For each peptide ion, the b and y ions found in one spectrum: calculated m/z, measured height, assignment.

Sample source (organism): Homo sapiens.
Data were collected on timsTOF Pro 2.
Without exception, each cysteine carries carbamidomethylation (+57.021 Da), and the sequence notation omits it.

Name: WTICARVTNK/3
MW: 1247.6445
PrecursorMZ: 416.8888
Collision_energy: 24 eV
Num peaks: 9
261.156 36 y2
401.218 24 b3
424.724 94 y7++
481.266 91 y8++
531.790 100 y9++
551.777 33 b9++
617.373 28 y5
688.410 3 y6
848.441 54 y7

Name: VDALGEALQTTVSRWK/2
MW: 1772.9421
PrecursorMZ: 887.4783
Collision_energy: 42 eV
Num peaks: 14
286.140 88 b3
576.325 8 y4
656.325 32 b7
769.409 72 b8
776.441 66 y6
877.489 97 y7
897.468 100 b9
1005.548 92 y8
1118.632 24 y9
1189.669 47 y10
1318.711 58 y11
1375.733 31 y12
1488.817 55 y13
1559.854 28 y14

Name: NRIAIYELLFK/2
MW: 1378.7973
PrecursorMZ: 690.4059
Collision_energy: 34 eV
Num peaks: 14
294.181 100 y2
407.265 48 y3
455.272 36 b4
520.349 41 y4
568.357 66 b5
649.392 64 y5
731.420 37 b6
812.455 46 y6
860.462 63 b7
925.539 24 y7
973.547 32 b8
996.576 48 y8
1086.631 34 b9
1233.699 48 b10

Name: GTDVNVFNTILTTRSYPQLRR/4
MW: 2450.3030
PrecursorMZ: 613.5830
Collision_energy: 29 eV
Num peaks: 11
274.103 75 b3
373.172 54 b4
487.215 25 b5
586.283 66 b6
669.415 36 y5
695.899 91 y11++
752.441 71 y12++
802.965 100 y13++
810.423 67 b15++
859.987 81 y14++
933.521 65 y15++

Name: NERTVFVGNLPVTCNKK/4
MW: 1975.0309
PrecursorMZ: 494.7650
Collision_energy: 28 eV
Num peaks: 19
275.208 29 y2
389.251 46 y3
423.727 30 b7++
423.729 41 y7++
452.238 43 b8++
501.242 21 b4
537.292 13 y9++
549.281 3 y4
565.801 40 y10++
600.310 14 b5
614.328 28 b11++
650.329 38 y5
747.378 29 b6
749.397 17 y6
846.447 13 b7
846.450 100 y7
959.534 30 y8
1073.577 11 y9
1130.599 22 y10

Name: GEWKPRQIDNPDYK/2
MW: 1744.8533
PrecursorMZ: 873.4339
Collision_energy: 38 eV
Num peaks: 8
310.176 88 y2
522.256 100 y4
636.299 76 y5
751.326 82 y6
864.410 86 y7
1110.569 98 b9
1245.622 25 y10
1436.692 47 b12

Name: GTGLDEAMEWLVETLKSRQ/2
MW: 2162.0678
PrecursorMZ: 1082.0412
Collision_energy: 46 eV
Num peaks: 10
390.210 100 y3
518.305 51 y4
573.251 54 b6
732.436 72 y6
861.479 40 y7
904.372 70 b9
960.547 94 y8
1073.631 21 y9
1090.451 8 b10
1259.711 28 y10

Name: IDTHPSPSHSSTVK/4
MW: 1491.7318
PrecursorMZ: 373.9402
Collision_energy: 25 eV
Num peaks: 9
246.181 68 y2
421.722 100 y8++
434.261 80 y4
465.238 76 y9++
521.293 76 y5
658.352 50 y6
745.384 41 y7
842.437 53 y8
929.469 24 y9

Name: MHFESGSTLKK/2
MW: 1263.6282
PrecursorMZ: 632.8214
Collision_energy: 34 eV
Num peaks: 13
269.107 25 b2
416.175 43 b3
545.218 43 b4
632.250 3 b5
633.393 37 y6
689.271 34 b6
720.425 29 y7
849.468 33 y8
877.351 40 b8
990.435 30 b9
996.536 100 y9
1118.530 22 b10
1133.595 10 y10

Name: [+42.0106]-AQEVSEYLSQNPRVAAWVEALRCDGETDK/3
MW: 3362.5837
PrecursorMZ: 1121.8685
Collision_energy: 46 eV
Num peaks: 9
371.156 54 b3
557.257 45 b5
849.362 29 b7
1094.034 55 y19++
1201.579 100 y21++
1293.574 5 y11
1339.653 46 y23++
1408.177 43 b24++
1447.691 52 y25++